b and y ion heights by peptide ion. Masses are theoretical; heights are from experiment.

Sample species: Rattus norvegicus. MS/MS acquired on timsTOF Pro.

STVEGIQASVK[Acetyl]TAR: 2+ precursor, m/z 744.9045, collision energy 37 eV
m/z: 246.156 Int.: 49 (y2); m/z: 347.204 Int.: 40 (y3);
m/z: 417.198 Int.: 39 (b4); m/z: 474.219 Int.: 63 (b5);
m/z: 517.309 Int.: 43 (y4); m/z: 587.304 Int.: 37 (b6);
m/z: 616.378 Int.: 7 (y5); m/z: 703.410 Int.: 100 (y6);
m/z: 715.362 Int.: 65 (b7); m/z: 774.447 Int.: 43 (y7);
m/z: 786.399 Int.: 46 (b8); m/z: 873.431 Int.: 46 (b9);
m/z: 902.505 Int.: 53 (y8); m/z: 1015.589 Int.: 51 (y9);
m/z: 1072.611 Int.: 84 (y10); m/z: 1142.605 Int.: 45 (b11);
m/z: 1201.654 Int.: 8 (y11); m/z: 1300.722 Int.: 27 (y12)

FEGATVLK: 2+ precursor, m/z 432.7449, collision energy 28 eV
m/z: 260.197 Int.: 59 (y2); m/z: 277.118 Int.: 15 (b2);
m/z: 359.265 Int.: 42 (y3); m/z: 460.313 Int.: 32 (y4);
m/z: 506.225 Int.: 74 (b5); m/z: 531.350 Int.: 53 (y5);
m/z: 588.372 Int.: 79 (y6); m/z: 717.414 Int.: 100 (y7)

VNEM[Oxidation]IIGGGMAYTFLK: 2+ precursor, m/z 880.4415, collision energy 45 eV
m/z: 343.161 Int.: 100 (b3); m/z: 407.265 Int.: 47 (y3);
m/z: 490.197 Int.: 74 (b4); m/z: 508.313 Int.: 83 (y4);
m/z: 603.281 Int.: 40 (b5); m/z: 716.365 Int.: 79 (b6);
m/z: 887.429 Int.: 23 (b9); m/z: 930.475 Int.: 26 (y8);
m/z: 987.497 Int.: 51 (y9); m/z: 1044.518 Int.: 44 (y10);
m/z: 1157.602 Int.: 31 (y11); m/z: 1270.686 Int.: 49 (y12)

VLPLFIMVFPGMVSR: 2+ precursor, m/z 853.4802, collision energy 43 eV
m/z: 423.297 Int.: 100 (b4); m/z: 492.260 Int.: 70 (y4);
m/z: 549.281 Int.: 59 (y5); m/z: 570.365 Int.: 58 (b5);
m/z: 646.334 Int.: 84 (y6); m/z: 683.449 Int.: 45 (b6);
m/z: 793.403 Int.: 46 (y7); m/z: 814.490 Int.: 35 (b7);
m/z: 892.471 Int.: 41 (y8); m/z: 913.558 Int.: 66 (b8);
m/z: 1023.511 Int.: 38 (y9); m/z: 1060.626 Int.: 64 (b9);
m/z: 1136.595 Int.: 47 (y10); m/z: 1283.664 Int.: 17 (y11);
m/z: 1396.748 Int.: 52 (y12)

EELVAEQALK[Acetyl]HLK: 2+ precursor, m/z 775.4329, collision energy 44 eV
m/z: 259.092 Int.: 97 (b2); m/z: 260.197 Int.: 29 (y2);
m/z: 372.177 Int.: 91 (b3); m/z: 397.256 Int.: 64 (y3);
m/z: 471.245 Int.: 99 (b4); m/z: 542.282 Int.: 79 (b5);
m/z: 567.361 Int.: 75 (y4); m/z: 671.325 Int.: 59 (b6);
m/z: 680.445 Int.: 71 (y5); m/z: 751.482 Int.: 21 (y6);
m/z: 799.383 Int.: 38 (b7); m/z: 870.420 Int.: 52 (b8);
m/z: 879.541 Int.: 35 (y7); m/z: 983.504 Int.: 48 (b9);
m/z: 1008.584 Int.: 34 (y8); m/z: 1079.621 Int.: 100 (y9);
m/z: 1153.610 Int.: 37 (b10); m/z: 1178.689 Int.: 56 (y10);
m/z: 1290.669 Int.: 7 (b11); m/z: 1291.773 Int.: 16 (y11)

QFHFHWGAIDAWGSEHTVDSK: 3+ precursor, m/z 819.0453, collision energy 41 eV
m/z: 234.145 Int.: 69 (y2); m/z: 276.134 Int.: 82 (b2);
m/z: 349.172 Int.: 81 (y3); m/z: 470.714 Int.: 71 (b7++);
m/z: 549.288 Int.: 93 (y5); m/z: 608.783 Int.: 67 (y11++);
m/z: 815.389 Int.: 40 (y7); m/z: 883.400 Int.: 49 (b6);
m/z: 959.443 Int.: 83 (y9); m/z: 1011.458 Int.: 51 (b8);
m/z: 1090.501 Int.: 81 (y19++); m/z: 1145.522 Int.: 37 (y10);
m/z: 1164.035 Int.: 100 (y20++)

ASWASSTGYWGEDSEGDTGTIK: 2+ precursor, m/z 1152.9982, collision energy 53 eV
m/z: 345.156 Int.: 89 (b3); m/z: 416.193 Int.: 50 (b4);
m/z: 503.225 Int.: 100 (b5); m/z: 691.305 Int.: 35 (b7);
m/z: 691.362 Int.: 50 (y7); m/z: 907.437 Int.: 24 (y9);
m/z: 1022.464 Int.: 31 (y10); m/z: 1097.469 Int.: 8 (b10);
m/z: 1208.528 Int.: 50 (y12); m/z: 1394.607 Int.: 33 (y13);
m/z: 1614.692 Int.: 30 (y15)

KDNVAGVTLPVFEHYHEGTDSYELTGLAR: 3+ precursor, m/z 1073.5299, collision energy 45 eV
m/z: 528.278 Int.: 75 (b5); m/z: 684.367 Int.: 83 (b7);
m/z: 785.415 Int.: 100 (b8); m/z: 898.499 Int.: 32 (b9);
m/z: 922.499 Int.: 44 (y8); m/z: 924.929 Int.: 45 (y16++);
m/z: 1009.531 Int.: 18 (y9); m/z: 1124.558 Int.: 38 (y10);
m/z: 1161.045 Int.: 83 (y20++); m/z: 1268.111 Int.: 87 (y22++);
m/z: 1282.627 Int.: 53 (y12); m/z: 1346.156 Int.: 72 (y24++)

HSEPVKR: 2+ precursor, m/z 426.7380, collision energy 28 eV
m/z: 354.141 Int.: 75 (b3); m/z: 402.282 Int.: 17 (y3);
m/z: 499.335 Int.: 48 (y4); m/z: 628.378 Int.: 32 (y5);
m/z: 678.357 Int.: 58 (b6); m/z: 715.410 Int.: 100 (y6)

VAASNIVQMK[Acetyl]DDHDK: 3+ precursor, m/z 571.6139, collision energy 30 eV
m/z: 399.199 Int.: 39 (y3); m/z: 443.225 Int.: 30 (b5);
m/z: 465.703 Int.: 32 (y7++); m/z: 514.226 Int.: 26 (y4);
m/z: 529.732 Int.: 29 (y8++); m/z: 556.309 Int.: 25 (b6);
m/z: 579.266 Int.: 15 (y9++); m/z: 629.253 Int.: 25 (y5);
m/z: 635.808 Int.: 46 (y10++); m/z: 655.377 Int.: 25 (b7);
m/z: 692.830 Int.: 16 (y11++); m/z: 736.346 Int.: 41 (y12++);
m/z: 771.865 Int.: 100 (y13++); m/z: 799.358 Int.: 24 (y6);
m/z: 807.383 Int.: 39 (y14++); m/z: 930.399 Int.: 27 (y7);
m/z: 1058.457 Int.: 51 (y8); m/z: 1157.526 Int.: 27 (y9);
m/z: 1542.722 Int.: 6 (y13)

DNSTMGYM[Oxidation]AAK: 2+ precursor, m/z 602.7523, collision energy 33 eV
m/z: 317.109 Int.: 88 (b3); m/z: 418.157 Int.: 98 (b4);
m/z: 436.222 Int.: 83 (y4); m/z: 599.286 Int.: 25 (y5);
m/z: 656.307 Int.: 69 (y6); m/z: 787.348 Int.: 62 (y7);
m/z: 888.395 Int.: 86 (y8); m/z: 916.318 Int.: 100 (b8);
m/z: 975.427 Int.: 24 (y9)

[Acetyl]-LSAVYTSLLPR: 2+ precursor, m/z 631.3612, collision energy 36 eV
m/z: 272.172 Int.: 63 (y2); m/z: 385.256 Int.: 57 (y3);
m/z: 498.340 Int.: 100 (y4); m/z: 686.420 Int.: 41 (y6);
m/z: 764.383 Int.: 37 (b7); m/z: 849.483 Int.: 47 (y7);
m/z: 877.467 Int.: 30 (b8); m/z: 990.551 Int.: 46 (b9)

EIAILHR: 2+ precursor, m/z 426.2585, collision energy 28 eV
m/z: 312.178 Int.: 8 (y2); m/z: 314.171 Int.: 18 (b3);
m/z: 425.262 Int.: 39 (y3); m/z: 427.255 Int.: 17 (b4);
m/z: 538.346 Int.: 63 (y4); m/z: 540.339 Int.: 18 (b5);
m/z: 609.383 Int.: 100 (y5); m/z: 677.398 Int.: 14 (b6);
m/z: 722.467 Int.: 12 (y6)

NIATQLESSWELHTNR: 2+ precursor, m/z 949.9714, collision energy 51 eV
m/z: 299.171 Int.: 32 (b3); m/z: 390.210 Int.: 22 (y3);
m/z: 400.219 Int.: 98 (b4); m/z: 527.268 Int.: 67 (y4);
m/z: 528.278 Int.: 87 (b5); m/z: 640.353 Int.: 68 (y5);
m/z: 641.362 Int.: 74 (b6); m/z: 769.395 Int.: 25 (y6);
m/z: 770.404 Int.: 14 (b7); m/z: 955.474 Int.: 12 (y7);
m/z: 1042.506 Int.: 33 (y8); m/z: 1129.538 Int.: 24 (y9);
m/z: 1130.548 Int.: 58 (b10); m/z: 1258.581 Int.: 100 (y10);
m/z: 1499.724 Int.: 28 (y12); m/z: 1600.771 Int.: 11 (y13);
m/z: 1671.808 Int.: 31 (y14)